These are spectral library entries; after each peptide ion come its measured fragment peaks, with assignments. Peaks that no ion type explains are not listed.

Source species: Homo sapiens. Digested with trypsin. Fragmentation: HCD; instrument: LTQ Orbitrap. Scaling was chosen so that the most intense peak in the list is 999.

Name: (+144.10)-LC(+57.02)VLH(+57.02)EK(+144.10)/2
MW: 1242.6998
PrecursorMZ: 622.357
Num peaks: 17
110.0712 325 imm. H
145.1087 405 intact tag
258.1914 112 b1
291.2145 999 y1
308.1707 89 LH(+57.02) internal
324.1297 104 H(+57.02)E internal
402.2470 504 y2-H2O
418.2231 404 b2
420.2571 512 y2
489.2957 133 a3
493.7620 81 y6 2+
517.2915 366 b3
614.3384 779 y3
630.3754 307 b4
727.4226 362 y4
826.4908 98 y5
986.5203 97 y6
Confidence: fairly high, 90%